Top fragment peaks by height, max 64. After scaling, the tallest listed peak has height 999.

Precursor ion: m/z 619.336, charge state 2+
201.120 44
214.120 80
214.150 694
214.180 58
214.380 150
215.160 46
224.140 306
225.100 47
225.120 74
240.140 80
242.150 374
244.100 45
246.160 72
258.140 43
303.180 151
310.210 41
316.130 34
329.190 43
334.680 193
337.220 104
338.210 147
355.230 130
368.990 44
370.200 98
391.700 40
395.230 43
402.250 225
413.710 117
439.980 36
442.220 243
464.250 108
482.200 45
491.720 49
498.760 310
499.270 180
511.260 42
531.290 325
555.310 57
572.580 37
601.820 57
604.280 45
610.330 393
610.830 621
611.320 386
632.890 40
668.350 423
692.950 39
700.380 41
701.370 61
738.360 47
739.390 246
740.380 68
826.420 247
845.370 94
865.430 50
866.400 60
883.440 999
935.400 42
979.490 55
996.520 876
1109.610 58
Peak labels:
y2 +QR: 303.180
y3 +V: 402.250
y4 +E: 531.290
y5 +H: 668.350
y5(2+): 334.680
y6 +A: 739.390
y6(2+): 370.200
y7 +S: 826.420
y7(2+): 413.710
y8 +G: 883.440
y8(2+): 442.220
y9 +L: 996.520
y9(2+): 498.760
y10 +L: 1109.610
y10(2+): 555.310
b2 +QL: 242.150
b3 +L: 355.230
y8-H2O: 865.430
y8-NH3: 866.400
y9-NH3: 979.490
b2-H2O: 224.140
b2-NH3: 225.120
b3-H2O: 337.220
b3-NH3: 338.210
b4-NH3: 395.230
prec-H2O(2+): 610.330
prec-NH3(2+): 610.830
Best hit: QLLGSAHEVQR 99%
Share of listed intensity explained: 70%; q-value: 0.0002; Observed mass: 1236.657 Da; Peptide ends: one end was not made by the enzyme

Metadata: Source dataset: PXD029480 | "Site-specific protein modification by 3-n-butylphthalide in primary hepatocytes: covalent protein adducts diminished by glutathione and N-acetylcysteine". Organism: Rattus norvegicus. Digestion protease: trypsin. The instrument in this experiment was Q Exactive HF-X.